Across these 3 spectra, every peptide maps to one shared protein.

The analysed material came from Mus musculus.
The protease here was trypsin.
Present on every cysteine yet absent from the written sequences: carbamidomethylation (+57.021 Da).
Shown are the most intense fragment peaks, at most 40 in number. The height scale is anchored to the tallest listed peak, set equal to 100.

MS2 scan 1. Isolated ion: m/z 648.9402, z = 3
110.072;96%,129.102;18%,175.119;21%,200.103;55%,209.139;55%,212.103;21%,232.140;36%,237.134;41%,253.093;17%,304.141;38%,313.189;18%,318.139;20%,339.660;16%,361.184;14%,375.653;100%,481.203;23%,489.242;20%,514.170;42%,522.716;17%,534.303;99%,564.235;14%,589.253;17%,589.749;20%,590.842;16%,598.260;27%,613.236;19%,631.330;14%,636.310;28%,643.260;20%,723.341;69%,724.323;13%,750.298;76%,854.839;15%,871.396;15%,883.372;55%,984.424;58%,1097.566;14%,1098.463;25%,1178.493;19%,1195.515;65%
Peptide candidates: {"HVCTHDPNTCSFQEGR": "confident, 99%"}
Interpreted peaks: {"y1": 175.119, "y2": 232.140, "y3": 361.184, "y4": 489.242, "y5": 636.310, "y6": 723.341, "y7": 883.372, "y8": 984.424, "y9": 1098.463, "y10": 1195.515, "y10²⁺": 598.260, "y14²⁺": 854.839, "b2": 237.134, "b5²⁺": 318.139, "b6": 750.298, "b6²⁺": 375.653, "b8²⁺": 481.203, "y10-NH3": 1178.493, "y10-H2O²⁺": 589.253, "y10-NH3²⁺": 589.749, "b9-H2O²⁺": 522.716, "a2": 209.139, "precursor-NH3³⁺": 643.260, "int PN": 212.103, "int HD": 253.093, "int CTHD": 514.170, "Imm-H": 110.072}

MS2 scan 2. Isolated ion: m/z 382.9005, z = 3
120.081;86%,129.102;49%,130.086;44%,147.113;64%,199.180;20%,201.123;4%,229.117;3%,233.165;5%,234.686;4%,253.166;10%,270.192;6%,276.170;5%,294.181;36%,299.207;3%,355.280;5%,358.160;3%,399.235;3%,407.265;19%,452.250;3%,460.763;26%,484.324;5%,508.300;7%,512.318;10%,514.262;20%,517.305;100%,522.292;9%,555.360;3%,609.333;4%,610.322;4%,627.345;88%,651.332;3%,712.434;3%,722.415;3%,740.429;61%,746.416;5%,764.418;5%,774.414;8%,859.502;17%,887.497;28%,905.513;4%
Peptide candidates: {"LLRLEDLFK": "confident, 99%"}
Interpreted peaks: {"y1": 147.113, "y2": 294.181, "y3": 407.265, "y4": 522.292, "y5": 651.332, "y6": 764.418, "y7²⁺": 460.763, "y8²⁺": 517.305, "b6": 740.429, "y1-H2O": 129.102, "y1-NH3": 130.086, "y2-H2O": 276.170, "y7-NH3²⁺": 452.250, "y8-H2O²⁺": 508.300, "b6-H2O": 722.415, "a2": 199.180, "a3": 355.280, "a6": 712.434, "int DL-CO": 201.123, "int DL": 229.117, "int LR": 270.192, "int LED": 358.160, "int RLE": 399.235, "int LRLE": 512.318, "int RLED": 514.262, "Imm-F": 120.081}

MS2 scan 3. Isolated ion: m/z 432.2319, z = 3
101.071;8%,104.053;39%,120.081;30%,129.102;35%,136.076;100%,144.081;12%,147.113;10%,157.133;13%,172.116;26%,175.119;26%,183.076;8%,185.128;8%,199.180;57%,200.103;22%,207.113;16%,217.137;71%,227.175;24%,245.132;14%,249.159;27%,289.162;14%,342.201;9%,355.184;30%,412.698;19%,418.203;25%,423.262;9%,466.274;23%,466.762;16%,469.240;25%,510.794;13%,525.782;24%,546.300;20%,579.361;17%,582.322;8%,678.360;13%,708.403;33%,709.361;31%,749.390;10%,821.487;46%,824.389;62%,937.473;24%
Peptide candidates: {"MLLIDYKENR": "confident, 99%"}
Interpreted peaks: {"y1": 175.119, "y2": 289.162, "y3": 418.203, "y4": 546.300, "y5": 709.361, "y5²⁺": 355.184, "y6": 824.389, "y6²⁺": 412.698, "y7": 937.473, "y7²⁺": 469.240, "y8²⁺": 525.782, "y9²⁺": 582.322, "b2": 245.132, "b6": 749.390, "a2": 217.137, "int LL-CO": 199.180, "int LL": 227.175, "int LID": 342.201, "Imm-M": 104.053, "Imm-Y": 136.076}
Probable co-eluting peptide: LYAQLEIYKR (3+), giving y3 466.274, y4 579.361, y5 708.403, y6 821.487

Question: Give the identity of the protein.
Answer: Plexin-A4 (Plxna4, Q80UG2).